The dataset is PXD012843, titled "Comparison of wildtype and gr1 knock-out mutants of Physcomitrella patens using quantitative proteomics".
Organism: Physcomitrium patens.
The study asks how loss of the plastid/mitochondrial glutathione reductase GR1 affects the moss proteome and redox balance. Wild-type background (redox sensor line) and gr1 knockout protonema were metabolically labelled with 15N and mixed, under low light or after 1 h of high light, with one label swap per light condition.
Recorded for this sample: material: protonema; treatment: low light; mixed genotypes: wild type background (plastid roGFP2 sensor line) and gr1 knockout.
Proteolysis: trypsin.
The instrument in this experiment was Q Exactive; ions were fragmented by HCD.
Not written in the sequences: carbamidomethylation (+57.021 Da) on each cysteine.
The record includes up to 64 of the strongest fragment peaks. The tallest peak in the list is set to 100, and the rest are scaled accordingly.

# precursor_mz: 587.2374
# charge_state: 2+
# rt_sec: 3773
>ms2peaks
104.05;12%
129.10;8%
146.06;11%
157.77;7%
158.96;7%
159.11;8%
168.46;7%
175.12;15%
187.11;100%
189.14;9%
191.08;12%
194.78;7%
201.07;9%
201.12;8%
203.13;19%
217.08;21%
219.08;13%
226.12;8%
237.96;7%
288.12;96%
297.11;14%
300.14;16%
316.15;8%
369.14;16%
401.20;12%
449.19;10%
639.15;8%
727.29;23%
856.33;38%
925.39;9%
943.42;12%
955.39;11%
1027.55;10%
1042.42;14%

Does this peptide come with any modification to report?
No, none.

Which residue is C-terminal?
Arginine, R.

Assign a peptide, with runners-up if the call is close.
MSVEYDNCR
Estimated probability: 99%

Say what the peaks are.
imm(M) (104.05); y1 (175.12); a2 (191.08); b2-H2O (201.07); b2 (219.08); b3-H2O (300.14); int SVE (316.15); y3 (449.19); y5 (727.29); y6 (856.33); y7 (955.39); y8 (1042.42)

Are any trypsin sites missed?
Missed sites: 0.

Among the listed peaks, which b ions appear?
b2.

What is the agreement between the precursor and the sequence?
The computed m/z is 587.2368; the error is therefore +1.0 ppm.